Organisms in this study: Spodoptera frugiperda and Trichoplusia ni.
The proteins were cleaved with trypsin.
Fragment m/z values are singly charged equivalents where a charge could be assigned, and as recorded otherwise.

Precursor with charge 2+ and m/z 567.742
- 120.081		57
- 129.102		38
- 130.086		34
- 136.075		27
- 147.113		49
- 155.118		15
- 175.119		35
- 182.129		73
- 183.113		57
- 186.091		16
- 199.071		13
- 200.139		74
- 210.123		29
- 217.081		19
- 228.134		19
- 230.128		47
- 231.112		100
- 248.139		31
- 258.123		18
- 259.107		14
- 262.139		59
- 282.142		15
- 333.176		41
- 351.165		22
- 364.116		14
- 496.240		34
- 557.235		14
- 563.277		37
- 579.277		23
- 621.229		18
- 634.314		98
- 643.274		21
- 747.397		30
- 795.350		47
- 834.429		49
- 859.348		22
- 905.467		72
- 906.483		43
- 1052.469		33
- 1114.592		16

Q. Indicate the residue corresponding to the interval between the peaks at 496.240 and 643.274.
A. The step is 147.034; methionine (M) with oxidation has residue mass 147.035 and matches it.

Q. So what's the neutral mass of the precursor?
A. Result 1133.469 Da; calc: (m/z − 1.00728) × 2.

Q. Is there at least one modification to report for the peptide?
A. Yes, the peptide has oxidation on M5.

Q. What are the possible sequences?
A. QFSEM[Oxidation]YADK (99%)

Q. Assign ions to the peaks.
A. y1 at 147.113, y2 at 262.139, y3 at 333.176, y4 at 496.240, y5 at 643.274, y7 at 859.348, y1-H2O at 129.102, y1-NH3 at 130.086, y5-CH4SO at 579.277, y7-CH4SO at 795.350, b2-H2O at 258.123, b2-NH3 at 259.107, b5-H2O at 621.229, a2 at 248.139, internal-SEM[Oxidation] at 364.116, immonium F at 120.081, immonium Y at 136.075

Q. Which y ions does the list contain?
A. y1, y2, y3, y4, y5 and y7.

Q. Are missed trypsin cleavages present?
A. No missed cleavages.

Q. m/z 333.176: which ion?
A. The signal at m/z 333.176 is annotated y3: the last 3 residues (ADK), charge 1+.

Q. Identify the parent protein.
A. Translation elongation factor 2 (LOC118265757, A0A9R0CZA2, Spodoptera frugiperda), residues 230 to 238 (not unique: other genes encoding it, 4).